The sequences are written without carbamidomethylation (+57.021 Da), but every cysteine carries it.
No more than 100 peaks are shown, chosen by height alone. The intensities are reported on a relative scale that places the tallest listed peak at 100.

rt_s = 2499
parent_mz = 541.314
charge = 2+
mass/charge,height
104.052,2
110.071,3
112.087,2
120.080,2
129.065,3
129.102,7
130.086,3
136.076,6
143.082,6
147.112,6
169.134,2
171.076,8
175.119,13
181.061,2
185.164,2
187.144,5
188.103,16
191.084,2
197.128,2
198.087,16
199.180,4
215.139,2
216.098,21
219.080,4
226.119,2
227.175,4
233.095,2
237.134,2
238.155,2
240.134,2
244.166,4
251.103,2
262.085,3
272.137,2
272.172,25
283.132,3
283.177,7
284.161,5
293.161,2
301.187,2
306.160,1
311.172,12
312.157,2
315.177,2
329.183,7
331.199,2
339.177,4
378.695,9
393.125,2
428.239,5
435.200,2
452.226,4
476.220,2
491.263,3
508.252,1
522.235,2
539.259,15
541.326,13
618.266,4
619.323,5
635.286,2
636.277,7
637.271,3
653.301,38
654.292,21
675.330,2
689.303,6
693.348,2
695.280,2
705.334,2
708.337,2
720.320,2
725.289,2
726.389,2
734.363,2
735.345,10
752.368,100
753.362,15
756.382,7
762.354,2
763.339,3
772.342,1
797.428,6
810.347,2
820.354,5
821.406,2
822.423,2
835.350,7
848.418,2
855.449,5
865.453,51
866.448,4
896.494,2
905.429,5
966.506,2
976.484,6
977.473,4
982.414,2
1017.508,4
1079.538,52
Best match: LLVHQACIK
Estimated confidence: probable
Mods: only the fixed ones; Elemental formula: C48H84N14O12S; Monoisotopic mass: 1080.6114 Da; Share of listed intensity explained: 8%; Bonds covered: 6 of 8; Protein match: Uncharacterized protein (g.2994, A0A1B6GF59); Neutral mass: 1080.613 Da; Order taken from the database: A6-C7
Peak annotations: 110.071 -> imm H, 129.102 -> y1-H2O, 130.086 -> y1-NH3, 147.112 -> y1, 199.180 -> a2, 227.175 -> b2, 378.695 -> y6 2+, 491.263 -> y4, 619.323 -> y5, 756.382 -> y6, 822.423 -> b7, 855.449 -> y7
Looks chimeric with: NTIVNSYNR (2+), giving 175.119 -> y1, 216.098 -> b2, 329.183 -> b3, 452.226 -> y3, 539.259 -> y4, 653.301 -> y5, 752.368 -> y6, 865.453 -> y7

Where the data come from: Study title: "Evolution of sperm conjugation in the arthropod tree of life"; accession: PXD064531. Recorded for this sample: organism: Cuerna striata; material: spermatostyles (pooled from several males); extract: SDS-PAGE gel slice, in-gel tryptic digest; fraction: gel slice 2. Proteolysis: trypsin. Source instrument: Orbitrap Fusion Lumos.